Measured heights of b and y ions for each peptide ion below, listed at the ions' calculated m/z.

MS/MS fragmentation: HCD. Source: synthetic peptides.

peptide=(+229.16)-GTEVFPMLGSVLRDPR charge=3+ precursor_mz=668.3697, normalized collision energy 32
(866.4687 999) <b14++>;
(272.1717 679) <y2>;
(175.1190 40) <y1>;
(616.3503 20) <b4>;
(763.4188 20) <b5>;
(517.2819 10) <b3>

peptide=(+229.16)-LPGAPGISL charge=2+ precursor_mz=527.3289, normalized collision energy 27
(568.3656 999) <b4>;
(219.1339 639) <y2>;
(722.4398 619) <b6>;
(835.5239 529) <b7>;
(486.2922 360) <y5>;
(343.2543 160) <b1>;
(132.1019 80) <y1>;
(922.5559 40) <b8>;
(497.3285 30) <b3>;
(332.2180 20) <y3>;
(711.4036 10) <y8>

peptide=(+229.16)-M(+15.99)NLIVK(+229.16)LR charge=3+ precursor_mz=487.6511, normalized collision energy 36
(175.1190 999) <y1>;
(542.8738 659) <y7++>;
(491.2485 302) <b2>;
(744.5293 226) <y4>;
(604.3326 189) <b3>;
(587.3751 170) <b6++>;
(857.6134 132) <y5>;
(485.8524 113) <y6++>;
(643.9172 113) <b7++>;
(372.7683 94) <y4++>;
(717.4167 94) <b4>;
(288.2030 75) <y2>;
(429.3103 75) <y5++>;
(645.4609 75) <y3>;
(816.4851 75) <b5>;
(323.2341 38) <y3++>;
(377.2056 38) <b1>;
(970.6974 38) <y6>

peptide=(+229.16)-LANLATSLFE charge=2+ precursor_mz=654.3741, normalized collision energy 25
(295.1288 999) <y2>;
(1013.6193 602) <b8>;
(900.5352 370) <b7>;
(712.4555 233) <b5>;
(813.5032 164) <b6>;
(148.0604 123) <y1>;
(641.4184 96) <b4>;
(408.2129 55) <y3>

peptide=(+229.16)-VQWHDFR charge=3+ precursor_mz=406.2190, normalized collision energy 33
(322.1874 999) <y2>;
(457.2972 649) <b2>;
(329.2386 390) <b1>;
(437.2143 340) <y3>;
(287.6403 210) <y4++>;
(574.2732 190) <y4>;
(175.1190 150) <y1>;
(643.3765 80) <b3>;
(448.2348 70) <b5++>;
(760.3525 30) <y5>;
(390.7213 20) <b4++>;
(380.6799 10) <y5++>